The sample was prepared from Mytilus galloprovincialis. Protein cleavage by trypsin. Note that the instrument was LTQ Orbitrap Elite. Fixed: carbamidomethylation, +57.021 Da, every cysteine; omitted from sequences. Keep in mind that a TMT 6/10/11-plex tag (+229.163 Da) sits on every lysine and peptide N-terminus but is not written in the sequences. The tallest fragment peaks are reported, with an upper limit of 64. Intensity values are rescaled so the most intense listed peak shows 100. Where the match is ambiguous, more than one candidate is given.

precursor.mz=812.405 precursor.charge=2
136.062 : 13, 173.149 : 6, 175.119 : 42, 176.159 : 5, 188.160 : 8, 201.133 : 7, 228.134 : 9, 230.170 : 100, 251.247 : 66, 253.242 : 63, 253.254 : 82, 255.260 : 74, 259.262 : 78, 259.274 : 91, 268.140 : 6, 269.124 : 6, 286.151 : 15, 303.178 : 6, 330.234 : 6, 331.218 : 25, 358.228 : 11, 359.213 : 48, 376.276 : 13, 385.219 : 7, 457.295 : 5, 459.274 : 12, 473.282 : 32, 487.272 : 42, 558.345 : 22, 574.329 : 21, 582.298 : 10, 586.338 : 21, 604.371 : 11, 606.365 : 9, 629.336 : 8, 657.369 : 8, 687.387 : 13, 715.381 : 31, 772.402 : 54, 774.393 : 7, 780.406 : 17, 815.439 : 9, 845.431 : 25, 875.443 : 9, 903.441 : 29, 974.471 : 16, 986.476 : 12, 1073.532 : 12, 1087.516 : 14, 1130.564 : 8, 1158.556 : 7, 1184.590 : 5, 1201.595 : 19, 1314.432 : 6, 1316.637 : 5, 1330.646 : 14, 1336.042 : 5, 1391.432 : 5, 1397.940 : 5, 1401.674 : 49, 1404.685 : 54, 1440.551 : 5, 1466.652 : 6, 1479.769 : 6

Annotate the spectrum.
{"y1 +R": 175.119, "y2 +Q": 303.178, "y4 +AV": 473.282, "y5 +T": 574.329, "b1 +E": 359.213, "b2 +Q": 487.272, "b3 +V": 586.338, "b4 +E": 715.381, "b5 +G": 772.402, "b6 +M": 903.441, "y2-NH3": 286.151, "y3-NH3": 385.219, "y6-CH4SO": 657.369, "y8-CH4SO": 845.431, "y9-CH4SO": 974.471, "y10-CH4SO": 1073.532, "y11-CH4SO": 1201.595, "b7-CH4SO": 986.476, "a1": 331.218, "a2": 459.274, "a3": 558.345, "a4": 687.387, "a6": 875.443, "precursor-CH4SO^2+": 780.406, "intact tag": 230.170}

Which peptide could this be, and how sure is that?
1) EQVEGMM(ox)TAVQR - high, 95%
2) EQVEGM(ox)MTAVQR - very low, 5%
Localization is not certain.

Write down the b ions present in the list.
b1, b2, b3, b4, b5 and b6.

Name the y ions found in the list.
y1, y2, y4 and y5.